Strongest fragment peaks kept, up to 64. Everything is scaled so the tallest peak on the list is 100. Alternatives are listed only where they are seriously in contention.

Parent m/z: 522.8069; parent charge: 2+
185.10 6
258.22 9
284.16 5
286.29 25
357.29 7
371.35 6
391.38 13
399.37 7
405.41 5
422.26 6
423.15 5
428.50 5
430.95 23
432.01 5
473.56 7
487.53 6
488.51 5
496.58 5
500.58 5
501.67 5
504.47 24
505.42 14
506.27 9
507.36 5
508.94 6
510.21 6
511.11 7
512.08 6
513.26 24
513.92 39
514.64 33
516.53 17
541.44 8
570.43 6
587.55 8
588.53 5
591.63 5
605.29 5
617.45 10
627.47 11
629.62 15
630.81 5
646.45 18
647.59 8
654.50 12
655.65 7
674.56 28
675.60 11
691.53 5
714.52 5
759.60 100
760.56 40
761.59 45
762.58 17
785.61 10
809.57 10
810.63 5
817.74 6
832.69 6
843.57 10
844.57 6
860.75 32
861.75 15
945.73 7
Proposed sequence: LAVSGLLTDR
Match confidence: confident, 99%
Mods: none | Calculated mass: 1043.5975 Da | Cleavages seen: 6 of 9 | Observed mass: 1043.599 Da | Order taken from the database: L1-A2, T8-R10
Peaks accounted for: 371.35 is b4 | 391.38 is y3 | 428.50 is b5 | 430.95 is y8^2 | 504.47 is y4 | 513.92 is precursor-18^2 | 541.44 is b6 | 617.45 is y5 | 654.50 is b7 | 674.56 is y6 | 675.60 is y6 iso1 | 761.59 is y7 | 762.58 is y7 iso1 | 843.57 is y8-17 | 844.57 is y8-17 iso1 | 860.75 is y8 | 861.75 is y8 iso1

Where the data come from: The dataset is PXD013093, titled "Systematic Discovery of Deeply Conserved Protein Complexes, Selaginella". The sample was sourced from Selaginella moellendorffii. Experimental condition: run type: fraction series; material: green tissue; extract: native protein extract, size exclusion chromatography; fraction: SEC fraction 20. The peptides result from digestion with trypsin. The peptides were measured on Orbitrap Fusion Lumos. MS2 resolution: low (0.5 m/z tolerance).